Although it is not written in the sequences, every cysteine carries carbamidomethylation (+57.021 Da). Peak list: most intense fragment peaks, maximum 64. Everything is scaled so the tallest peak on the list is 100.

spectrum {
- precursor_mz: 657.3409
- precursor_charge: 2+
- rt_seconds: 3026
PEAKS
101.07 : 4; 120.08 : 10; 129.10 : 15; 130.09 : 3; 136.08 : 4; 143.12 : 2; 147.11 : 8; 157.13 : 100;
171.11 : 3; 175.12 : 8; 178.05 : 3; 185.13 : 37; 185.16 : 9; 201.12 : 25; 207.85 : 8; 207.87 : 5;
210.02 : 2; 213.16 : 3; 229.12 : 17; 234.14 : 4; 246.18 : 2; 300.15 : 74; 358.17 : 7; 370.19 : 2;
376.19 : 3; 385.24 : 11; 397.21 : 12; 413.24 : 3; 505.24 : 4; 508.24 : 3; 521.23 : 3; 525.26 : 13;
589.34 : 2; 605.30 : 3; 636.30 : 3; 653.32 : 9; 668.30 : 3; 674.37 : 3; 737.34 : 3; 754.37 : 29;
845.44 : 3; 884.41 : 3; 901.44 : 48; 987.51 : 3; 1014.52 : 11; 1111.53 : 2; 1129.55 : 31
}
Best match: AIDIFTQQYSK
Certainty: confident, 99%
Lower-ranked matches: none in contention
Calculated mass: 1312.6663 Da | Mass error: +0.7 ppm | Explained intensity: 89% | Bond coverage: 9 of 10 | Organism: Amycolatopsis mediterranei | Precursor neutral mass: 1312.667 Da | Order not shown by the fragments: A1-I2
Matched peaks: y1 at 147.11, y2 at 234.14, y3 at 397.21, y4 at 525.26, y5 at 653.32, y6 at 754.37, y7 at 901.44, y8 at 1014.52, y9 at 1129.55, b2 at 185.13, b3 at 300.15, b4 at 413.24, y1-H2O at 129.10, y1-NH3 at 130.09, y4-NH3 at 508.24, y5-NH3 at 636.30, y6-NH3 at 737.34, y7-NH3 at 884.41, y9-H2O at 1111.53, a2 at 157.13, a4 at 385.24, int. ID-CO at 201.12, int. ID at 229.12, int. TQQ at 358.17, int. DIF at 376.19, int. FTQQ at 505.24, int. TQQY at 521.23, immonium Q at 101.07, immonium F at 120.08, immonium Y at 136.08

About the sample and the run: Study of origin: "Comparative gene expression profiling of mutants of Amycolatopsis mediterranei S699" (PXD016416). Organism: Amycolatopsis mediterranei S699. Recorded for this sample: material: cells. The proteins underwent trypsin digestion. Spectra were acquired on Q Exactive.